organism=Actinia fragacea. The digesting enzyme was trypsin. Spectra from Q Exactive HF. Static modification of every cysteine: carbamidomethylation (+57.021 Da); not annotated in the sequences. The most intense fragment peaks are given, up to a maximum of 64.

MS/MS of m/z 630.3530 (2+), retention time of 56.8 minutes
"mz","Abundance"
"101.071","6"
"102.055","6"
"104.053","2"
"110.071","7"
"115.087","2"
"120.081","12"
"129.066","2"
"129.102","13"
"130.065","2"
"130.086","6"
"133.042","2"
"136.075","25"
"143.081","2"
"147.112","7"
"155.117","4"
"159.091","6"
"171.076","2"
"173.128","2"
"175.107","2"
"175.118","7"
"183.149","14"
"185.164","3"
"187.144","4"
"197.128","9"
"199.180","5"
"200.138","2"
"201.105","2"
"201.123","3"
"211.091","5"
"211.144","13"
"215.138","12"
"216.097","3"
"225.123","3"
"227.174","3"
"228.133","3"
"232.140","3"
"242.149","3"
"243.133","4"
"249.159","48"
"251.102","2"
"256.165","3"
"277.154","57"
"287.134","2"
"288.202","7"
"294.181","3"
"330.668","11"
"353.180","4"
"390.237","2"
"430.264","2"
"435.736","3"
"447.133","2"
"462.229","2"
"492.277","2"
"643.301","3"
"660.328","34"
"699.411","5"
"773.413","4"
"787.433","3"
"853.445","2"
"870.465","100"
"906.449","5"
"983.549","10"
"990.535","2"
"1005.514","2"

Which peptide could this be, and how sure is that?
IYIPLPTTEGR
Probability correct: 99%
Not ruled out: nothing close

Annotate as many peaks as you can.
* 870.47 = y8
* 277.15 = b2
* 249.16 = a2
* 660.33 = y6
* 136.08 = imm(Y)
* 183.15 = internal IP-CO
* 211.14 = internal IP
* 330.67 = y6^2
* 983.55 = y9
* 175.12 = y1
* 102.06 = imm(E)
* 773.41 = y7
* 435.74 = y8^2
* 232.14 = y2
* 643.30 = y6-NH3
* 462.23 = y4
* 853.45 = y8-NH3
* 492.28 = y9^2
* 390.24 = b3

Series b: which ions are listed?
b2 and b3.